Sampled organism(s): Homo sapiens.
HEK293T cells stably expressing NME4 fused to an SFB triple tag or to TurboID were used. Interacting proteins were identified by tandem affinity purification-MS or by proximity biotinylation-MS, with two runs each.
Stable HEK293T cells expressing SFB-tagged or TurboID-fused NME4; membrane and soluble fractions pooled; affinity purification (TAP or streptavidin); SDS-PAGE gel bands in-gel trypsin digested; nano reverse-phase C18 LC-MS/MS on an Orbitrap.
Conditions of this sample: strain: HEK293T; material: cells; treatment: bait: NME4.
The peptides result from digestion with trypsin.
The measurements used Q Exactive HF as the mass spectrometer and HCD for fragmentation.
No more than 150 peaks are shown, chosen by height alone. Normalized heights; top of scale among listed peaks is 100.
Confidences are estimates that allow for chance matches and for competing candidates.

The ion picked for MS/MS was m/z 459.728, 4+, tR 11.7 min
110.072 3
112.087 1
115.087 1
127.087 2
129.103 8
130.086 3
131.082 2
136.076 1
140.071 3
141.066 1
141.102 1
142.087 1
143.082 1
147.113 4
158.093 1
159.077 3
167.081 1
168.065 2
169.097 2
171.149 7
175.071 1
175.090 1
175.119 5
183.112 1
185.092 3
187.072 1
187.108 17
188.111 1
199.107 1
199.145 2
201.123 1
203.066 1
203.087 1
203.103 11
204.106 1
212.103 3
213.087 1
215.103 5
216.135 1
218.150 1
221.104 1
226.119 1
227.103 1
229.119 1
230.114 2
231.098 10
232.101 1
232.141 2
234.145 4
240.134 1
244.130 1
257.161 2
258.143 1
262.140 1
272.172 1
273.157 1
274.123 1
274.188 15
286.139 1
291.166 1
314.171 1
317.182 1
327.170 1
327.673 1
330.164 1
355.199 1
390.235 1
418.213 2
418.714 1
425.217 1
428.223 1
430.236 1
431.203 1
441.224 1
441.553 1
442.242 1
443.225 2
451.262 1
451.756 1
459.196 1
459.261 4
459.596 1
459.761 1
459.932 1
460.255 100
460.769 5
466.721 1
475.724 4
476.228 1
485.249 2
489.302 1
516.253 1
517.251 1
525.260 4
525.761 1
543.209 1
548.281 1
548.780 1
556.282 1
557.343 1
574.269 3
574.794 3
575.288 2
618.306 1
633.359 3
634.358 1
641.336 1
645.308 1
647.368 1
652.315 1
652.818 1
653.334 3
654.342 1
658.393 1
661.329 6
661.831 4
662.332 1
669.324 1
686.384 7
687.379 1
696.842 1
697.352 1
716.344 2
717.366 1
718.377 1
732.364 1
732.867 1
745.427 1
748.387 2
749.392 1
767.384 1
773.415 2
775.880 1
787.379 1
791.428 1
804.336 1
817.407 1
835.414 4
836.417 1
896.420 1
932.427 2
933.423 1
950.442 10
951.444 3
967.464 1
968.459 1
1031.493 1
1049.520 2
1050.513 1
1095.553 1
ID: DVASAAPEKAENPAGHGSK, confident
Formula: C76H122N24O29
Calculated mass: 1834.8810 Da
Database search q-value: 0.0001
Source protein: Polymerase delta-interacting protein 2 (POLDIP2, Q9Y2S7)
Protein positions: 106-124
Observed mass: 1834.883 Da
Order not shown by the fragments: D1-V2, P7-E8
Peak annotations: 147.113 = y1 +K, 234.145 = y2 +S, 291.166 = y3 +G, 428.223 = y4 +H, 485.249 = y5 +G, 556.282 = y6 +A, 653.334 = y7 +P, 327.170 = y7++, 767.384 = y8 +N, 896.420 = y9 +E, 967.464 = y10 +A, 1095.553 = y11 +K, 548.281 = y11++, 661.329 = y13++ +PE, 441.224 = y13+++, 696.842 = y14++ +A, 732.364 = y15++ +A, 775.880 = y16++ +S, 215.103 = b2 +DV, 286.139 = b3 +A, 129.103 = y1-H2O, 130.086 = y1-NH3, 216.135 = y2-H2O, 273.157 = y3-H2O, 950.442 = y10-NH3, 475.724 = y10-NH3++, 652.315 = y13-H2O++, 652.818 = y13-NH3++, 187.108 = a2, 258.143 = a3, 212.103 = ASA-H2O internal, 226.119 = PAG internal, 230.114 = ASA internal, 240.134 = AAP internal, 355.199 = PEK internal, 443.225 = KAEN internal, 669.324 = PEKAEN internal, 110.072 = imm H, 188.111 = a2 isotope, 327.673 = y7++ isotope, 476.228 = y10-NH3++ isotope, 548.780 = y11++ isotope, 654.342 = y7 isotope, 661.831 = y13++ isotope, 662.332 = y13++ 2nd isotope, 732.867 = y15++ isotope, 951.444 = y10-NH3 isotope, 968.459 = y10 isotope